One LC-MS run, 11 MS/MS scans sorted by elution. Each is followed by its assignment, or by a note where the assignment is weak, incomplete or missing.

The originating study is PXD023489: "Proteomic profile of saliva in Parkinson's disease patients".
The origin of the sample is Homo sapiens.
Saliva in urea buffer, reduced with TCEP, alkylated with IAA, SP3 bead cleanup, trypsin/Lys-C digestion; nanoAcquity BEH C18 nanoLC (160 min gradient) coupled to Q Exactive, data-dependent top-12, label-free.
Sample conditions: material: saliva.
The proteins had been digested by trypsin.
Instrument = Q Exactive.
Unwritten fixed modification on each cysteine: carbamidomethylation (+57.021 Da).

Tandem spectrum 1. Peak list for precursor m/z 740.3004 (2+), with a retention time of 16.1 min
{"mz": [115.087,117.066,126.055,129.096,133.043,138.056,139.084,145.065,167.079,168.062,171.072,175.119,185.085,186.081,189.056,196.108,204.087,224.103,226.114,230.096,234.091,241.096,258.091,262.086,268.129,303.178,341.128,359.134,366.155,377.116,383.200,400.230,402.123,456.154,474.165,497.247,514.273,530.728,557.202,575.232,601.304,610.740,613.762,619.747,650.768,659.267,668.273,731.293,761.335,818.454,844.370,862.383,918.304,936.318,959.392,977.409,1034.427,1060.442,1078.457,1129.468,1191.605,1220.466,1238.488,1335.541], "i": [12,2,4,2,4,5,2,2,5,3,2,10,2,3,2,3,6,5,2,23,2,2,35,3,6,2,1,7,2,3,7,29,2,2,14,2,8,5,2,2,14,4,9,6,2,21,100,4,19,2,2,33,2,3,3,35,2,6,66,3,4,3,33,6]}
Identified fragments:
y1+ +R	175.119
y2+ +Q	303.178
y3+ +P	400.230
y4+ +N	514.273
y5+ +S	601.304
y6+ +C	761.335
y7+ +T	862.383
y8+ +D	977.409
y9+ +T	1078.457
y10+ +C	1238.488
y10++	619.747
y11+ +P	1335.541
y11++	668.273
y3-NH3+	383.200
y4-NH3+	497.247
y7-H2O+	844.370
y8-H2O+	959.392
y9-H2O+	1060.442
y9-H2O++	530.728
y10-H2O+	1220.466
y10-H2O++	610.740
y11-H2O++	659.267
b3-H2O+	224.103
a2+	117.066
precursor-H2O++	731.293
internal PC-CO	230.096
internal CT-CO	234.091
internal PC	258.091
internal CT	262.086
internal PCTD	474.165
imm C(cam)	133.043
Top hit: GSPCTDTCSNPQR, probability 99%
Modified residues: only the fixed ones; Backbone bonds with an ion: 11 of 12; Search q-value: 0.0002; Source protein: Mucin-5B (MUC5B, Q9HC84); Measured neutral mass: 1478.586 Da

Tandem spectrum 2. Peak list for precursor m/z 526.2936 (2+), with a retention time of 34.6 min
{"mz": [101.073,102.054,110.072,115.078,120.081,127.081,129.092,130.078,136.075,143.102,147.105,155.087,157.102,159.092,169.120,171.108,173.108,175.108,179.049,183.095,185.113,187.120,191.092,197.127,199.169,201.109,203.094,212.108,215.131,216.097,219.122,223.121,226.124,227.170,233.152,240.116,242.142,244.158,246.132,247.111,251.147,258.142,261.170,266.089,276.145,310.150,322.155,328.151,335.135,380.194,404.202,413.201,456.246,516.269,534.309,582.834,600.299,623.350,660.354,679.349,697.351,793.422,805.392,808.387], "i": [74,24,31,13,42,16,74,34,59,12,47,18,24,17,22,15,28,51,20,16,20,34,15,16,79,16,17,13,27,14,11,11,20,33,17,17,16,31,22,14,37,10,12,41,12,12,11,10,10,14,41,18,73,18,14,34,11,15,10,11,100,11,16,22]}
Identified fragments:
y4+	456.246
y6+ +GS	600.299
y7+ +P	697.351
y8++ +Q	413.201
y7-H2O+	679.349
y8-NH3+	808.387
y8-H2O++	404.202
Top hit: LLQPGSPPDK, probability 75%
Measured neutral mass: 1050.573 Da

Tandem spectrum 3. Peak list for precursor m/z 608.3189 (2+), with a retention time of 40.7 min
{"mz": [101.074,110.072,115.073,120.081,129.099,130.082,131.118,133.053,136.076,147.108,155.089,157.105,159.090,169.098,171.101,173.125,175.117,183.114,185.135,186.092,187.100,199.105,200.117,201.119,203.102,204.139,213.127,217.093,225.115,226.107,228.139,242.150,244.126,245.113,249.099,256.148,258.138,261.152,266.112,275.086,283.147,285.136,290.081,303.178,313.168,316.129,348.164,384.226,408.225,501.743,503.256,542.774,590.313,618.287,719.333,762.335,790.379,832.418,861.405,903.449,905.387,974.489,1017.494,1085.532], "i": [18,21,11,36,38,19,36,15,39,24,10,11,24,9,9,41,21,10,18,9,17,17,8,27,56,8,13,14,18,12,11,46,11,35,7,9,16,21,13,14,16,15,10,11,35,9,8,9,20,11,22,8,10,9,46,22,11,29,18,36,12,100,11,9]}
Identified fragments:
y1+ +R	175.117
y2+ +Q	303.178
y4+ +AE	503.256
y5+ +D	618.287
y6+ +T	719.333
y7+ +I	832.418
y8+ +A	903.449
y9+ +A	974.489
b2+ +LQ	242.150
b4+ +AA	384.226
y10-NH3+	1085.532
y10-H2O++	542.774
Top hit: LQAAITDAEQR, probability 99%
Modified residues: none; Backbone bonds with an ion: 8 of 10; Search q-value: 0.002; Source protein: Keratin, type II cytoskeletal 78 (KRT78, Q8N1N4); Measured neutral mass: 1214.623 Da

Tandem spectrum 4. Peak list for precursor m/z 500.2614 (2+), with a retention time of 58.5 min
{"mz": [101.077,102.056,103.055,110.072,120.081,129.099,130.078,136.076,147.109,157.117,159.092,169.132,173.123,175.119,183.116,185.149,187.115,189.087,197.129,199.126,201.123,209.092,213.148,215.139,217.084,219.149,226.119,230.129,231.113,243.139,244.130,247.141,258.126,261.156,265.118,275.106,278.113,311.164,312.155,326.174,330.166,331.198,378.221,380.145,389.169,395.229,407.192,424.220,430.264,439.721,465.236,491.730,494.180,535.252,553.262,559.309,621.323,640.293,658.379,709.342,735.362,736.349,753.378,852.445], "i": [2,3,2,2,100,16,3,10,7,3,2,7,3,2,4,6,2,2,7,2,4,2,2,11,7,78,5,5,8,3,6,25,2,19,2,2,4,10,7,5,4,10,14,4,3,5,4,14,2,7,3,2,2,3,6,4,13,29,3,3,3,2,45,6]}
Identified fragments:
y2+ +NK	261.156
y3+ +Y	424.220
y4+ +E	553.262
y5+ +S	640.293
y6+ +I	753.378
y7+ +V	852.445
b2+ +FV	247.141
y2-NH3+	244.130
y3-NH3+	407.192
y4-H2O+	535.252
y6-H2O+	735.362
y6-NH3+	736.349
a2+	219.149
internal SE-CO	189.087
internal IS	201.123
internal SE	217.084
internal YN	278.113
internal ISE-H2O	312.155
internal ISE	330.166
internal SEY	380.145
imm E	102.056
imm F	120.081
imm Y	136.076
Top hit: FVISEYNK, probability 99%
Modified residues: none; Backbone bonds with an ion: 6 of 7; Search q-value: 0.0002; Source protein: Cystatin-SA (CST2, P09228); Measured neutral mass: 998.508 Da

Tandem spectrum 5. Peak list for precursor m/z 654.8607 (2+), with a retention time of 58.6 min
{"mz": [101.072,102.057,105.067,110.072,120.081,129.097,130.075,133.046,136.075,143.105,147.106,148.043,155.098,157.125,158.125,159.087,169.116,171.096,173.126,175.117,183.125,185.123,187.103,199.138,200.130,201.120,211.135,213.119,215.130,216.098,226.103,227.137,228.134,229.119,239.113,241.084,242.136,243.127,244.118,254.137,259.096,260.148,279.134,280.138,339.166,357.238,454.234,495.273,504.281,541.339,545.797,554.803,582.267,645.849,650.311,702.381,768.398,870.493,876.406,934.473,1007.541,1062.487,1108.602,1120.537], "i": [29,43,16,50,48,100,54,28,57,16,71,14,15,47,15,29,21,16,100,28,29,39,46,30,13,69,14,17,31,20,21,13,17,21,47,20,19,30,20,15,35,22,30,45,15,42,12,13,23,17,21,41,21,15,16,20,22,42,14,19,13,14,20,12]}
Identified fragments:
y5+	541.339
y8+ +TDL	870.493
y9+ +H	1007.541
y9++	504.281
y10+ +T	1108.602
y10++	554.803
b2+ +TV	201.120
b7+	768.398
y9-H2O++	495.273
y10-H2O++	545.797
b9-H2O+	934.473
a2+	173.126
precursor-H2O++	645.849
imm H	110.072
Top hit: TVTHTDLPSPLK, probability 45%
Measured neutral mass: 1307.707 Da

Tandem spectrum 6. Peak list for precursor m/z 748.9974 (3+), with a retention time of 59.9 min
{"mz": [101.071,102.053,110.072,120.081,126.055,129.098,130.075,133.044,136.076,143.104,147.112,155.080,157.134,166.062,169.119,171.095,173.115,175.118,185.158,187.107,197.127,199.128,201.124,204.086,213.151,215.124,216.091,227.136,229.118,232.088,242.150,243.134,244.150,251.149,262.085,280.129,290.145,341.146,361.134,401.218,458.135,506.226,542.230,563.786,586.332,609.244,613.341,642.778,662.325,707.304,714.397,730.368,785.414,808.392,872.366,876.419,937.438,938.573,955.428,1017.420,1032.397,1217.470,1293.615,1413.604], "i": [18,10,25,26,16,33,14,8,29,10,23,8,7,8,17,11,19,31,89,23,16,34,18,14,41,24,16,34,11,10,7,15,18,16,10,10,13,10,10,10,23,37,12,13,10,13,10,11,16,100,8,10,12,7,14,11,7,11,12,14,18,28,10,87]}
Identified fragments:
y1+ +R	175.118
y2+ +D	290.145
y4+ +HD	542.230
y7+ +GCL	872.366
y8+ +C	1032.397
y10+ +GQ	1217.470
y10++	609.244
y12+ +PV	1413.604
y12++	707.304
internal SGDT	361.134
imm Q	101.071
imm H	110.072
imm C(cam)	133.044
Top hit: VLSGDTCVPVGQCGCLHDDR, probability 90%
Modified residues: only the fixed ones; Backbone bonds with an ion: 7 of 19; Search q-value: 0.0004; Source protein: IgGFc-binding protein (FCGBP, Q9Y6R7); Measured neutral mass: 2243.970 Da

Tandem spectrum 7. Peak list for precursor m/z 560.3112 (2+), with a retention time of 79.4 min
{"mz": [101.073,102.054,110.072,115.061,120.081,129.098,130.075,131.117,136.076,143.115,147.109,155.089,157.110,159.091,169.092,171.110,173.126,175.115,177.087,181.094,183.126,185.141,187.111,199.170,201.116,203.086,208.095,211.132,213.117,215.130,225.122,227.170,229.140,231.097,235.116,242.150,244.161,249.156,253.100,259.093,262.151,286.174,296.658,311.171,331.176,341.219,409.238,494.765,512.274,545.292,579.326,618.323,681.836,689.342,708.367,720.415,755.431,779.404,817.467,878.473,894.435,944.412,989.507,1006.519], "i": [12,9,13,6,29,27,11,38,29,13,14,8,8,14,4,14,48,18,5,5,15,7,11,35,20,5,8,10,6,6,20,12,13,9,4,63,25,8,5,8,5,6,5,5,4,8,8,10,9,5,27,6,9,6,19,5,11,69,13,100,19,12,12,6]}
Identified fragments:
y2+ +SR	262.151
y5+ +GFI	579.326
y6+ +E	708.367
y7+ +A	779.404
y8+ +V	878.473
b2+ +LQ	242.150
b3+ +V	341.219
y1-H2O+	157.110
y9-NH3+	989.507
y9-H2O++	494.765
b2-NH3+	225.122
imm E	102.054
imm F	120.081
Top hit: LQVAEGFISR, probability 99%
Modified residues: none; Backbone bonds with an ion: 5 of 9; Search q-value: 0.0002; Source protein: Macrophage-capping protein (CAPG, P40121); Measured neutral mass: 1118.608 Da

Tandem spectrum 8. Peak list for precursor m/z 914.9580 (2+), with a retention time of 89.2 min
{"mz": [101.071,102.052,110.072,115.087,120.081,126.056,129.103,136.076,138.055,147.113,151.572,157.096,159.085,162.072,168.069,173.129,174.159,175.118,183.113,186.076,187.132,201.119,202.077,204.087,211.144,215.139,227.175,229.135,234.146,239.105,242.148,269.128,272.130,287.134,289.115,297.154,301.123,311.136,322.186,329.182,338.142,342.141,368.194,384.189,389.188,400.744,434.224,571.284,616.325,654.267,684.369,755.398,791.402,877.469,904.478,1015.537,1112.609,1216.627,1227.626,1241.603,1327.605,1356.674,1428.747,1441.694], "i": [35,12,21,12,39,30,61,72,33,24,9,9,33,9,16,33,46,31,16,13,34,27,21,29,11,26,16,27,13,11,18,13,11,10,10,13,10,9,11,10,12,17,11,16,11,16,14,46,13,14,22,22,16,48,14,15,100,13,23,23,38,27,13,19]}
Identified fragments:
y1+ +K	147.113
y2+ +S	234.146
y4+ +AE	434.224
y5+ +H	571.284
y6+ +I	684.369
y7+ +A	755.398
y10+ +PFI	1112.609
y11+ +D	1227.626
y12+ +E	1356.674
y1-H2O+	129.103
b2-H2O+	183.113
b3-H2O+	297.154
b4-H2O+	384.189
b12-NH3+	1241.603
a2+	173.129
internal SNS	289.115
internal AIH	322.186
imm H	110.072
imm F	120.081
Top hit: ISNSAEDPFIAIHAESK, probability 99%
Modified residues: none; Backbone bonds with an ion: 9 of 16; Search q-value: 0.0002; Measured neutral mass: 1827.901 Da

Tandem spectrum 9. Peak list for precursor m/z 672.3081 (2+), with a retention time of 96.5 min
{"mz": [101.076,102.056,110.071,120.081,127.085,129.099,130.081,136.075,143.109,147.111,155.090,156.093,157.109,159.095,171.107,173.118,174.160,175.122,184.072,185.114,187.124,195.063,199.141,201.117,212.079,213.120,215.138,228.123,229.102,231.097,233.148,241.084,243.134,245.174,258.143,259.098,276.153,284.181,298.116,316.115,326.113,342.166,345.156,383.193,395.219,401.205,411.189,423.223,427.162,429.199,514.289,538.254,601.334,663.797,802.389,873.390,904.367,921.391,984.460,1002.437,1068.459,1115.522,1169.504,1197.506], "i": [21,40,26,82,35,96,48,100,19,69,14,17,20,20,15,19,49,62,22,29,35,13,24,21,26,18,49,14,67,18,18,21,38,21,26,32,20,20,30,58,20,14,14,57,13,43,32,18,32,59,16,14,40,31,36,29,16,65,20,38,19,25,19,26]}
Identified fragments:
y1+ +K	147.111
y2+ +E	276.153
y3+ +F	423.223
y4+ +D	538.254
y7+ +ALE(+21.98)	873.390
y8+ +E	1002.437
y9+ +L	1115.522
b8+	921.391
b9+ +F	1068.459
b10+ +E	1197.506
y2-H2O+	258.143
b8-NH3+	904.367
a10+	1169.504
precursor-NH3++	663.797
imm E	102.056
imm F	120.081
Top hit: NNLEALEDFEK and a sodium ion in place of a proton (+21.982 Da), position not fixed by the fragments, probability 90%
Measured neutral mass: 1342.602 Da

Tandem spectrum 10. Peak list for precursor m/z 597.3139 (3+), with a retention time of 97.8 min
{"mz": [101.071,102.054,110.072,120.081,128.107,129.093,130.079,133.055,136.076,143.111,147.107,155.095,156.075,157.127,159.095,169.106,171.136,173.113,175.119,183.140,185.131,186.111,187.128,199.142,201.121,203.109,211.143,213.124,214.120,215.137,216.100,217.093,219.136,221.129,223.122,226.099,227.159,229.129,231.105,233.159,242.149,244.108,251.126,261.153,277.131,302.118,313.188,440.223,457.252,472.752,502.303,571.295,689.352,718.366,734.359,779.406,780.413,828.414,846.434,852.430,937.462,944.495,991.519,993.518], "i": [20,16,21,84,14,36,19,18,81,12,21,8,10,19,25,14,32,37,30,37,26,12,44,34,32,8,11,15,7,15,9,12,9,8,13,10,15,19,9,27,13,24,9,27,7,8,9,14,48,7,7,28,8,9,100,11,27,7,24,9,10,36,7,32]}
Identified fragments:
y1+ +R	175.119
y4+ +PGQ	457.252
y4++	229.129
y5+ +N	571.295
y6+ +Y	734.359
y8+ +PI	944.495
y8++	472.752
b4+	502.303
b7+ +TDQ	846.434
y4-NH3+	440.223
imm Q	101.071
imm F	120.081
imm Y	136.076
Top hit: LFLQTDQPIYNPGQR, probability 99%
Modified residues: none; Backbone bonds with an ion: 6 of 14; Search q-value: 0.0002; Measured neutral mass: 1788.920 Da

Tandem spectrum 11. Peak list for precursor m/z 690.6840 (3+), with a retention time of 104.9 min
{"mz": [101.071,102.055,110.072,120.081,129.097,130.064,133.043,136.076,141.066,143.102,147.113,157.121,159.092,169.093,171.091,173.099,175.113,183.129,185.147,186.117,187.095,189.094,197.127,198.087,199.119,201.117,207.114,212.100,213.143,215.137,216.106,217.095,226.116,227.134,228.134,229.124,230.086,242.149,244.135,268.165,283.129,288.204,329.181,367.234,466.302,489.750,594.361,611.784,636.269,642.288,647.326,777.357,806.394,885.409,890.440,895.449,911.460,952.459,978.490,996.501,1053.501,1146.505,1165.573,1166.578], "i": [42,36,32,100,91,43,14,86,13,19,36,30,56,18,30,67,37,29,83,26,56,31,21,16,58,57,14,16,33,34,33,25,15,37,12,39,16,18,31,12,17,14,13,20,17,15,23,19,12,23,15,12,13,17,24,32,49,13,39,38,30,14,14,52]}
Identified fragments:
b2+ +VP	197.127
b4+ +VA	367.234
b5+ +V	466.302
b6+ +Q	594.361
b9+ +GED	895.449
b10+ +T	996.501
y3-H2O+	228.134
b10-H2O+	978.490
imm Q	101.071
imm E	102.055
Top hit: VPVAVQGEDTVQSLTQGDGVA, probability 90%
Modified residues: none; Backbone bonds with an ion: 6 of 20; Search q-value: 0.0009; Source protein: Complement C3 (C3, P01024); Measured neutral mass: 2069.030 Da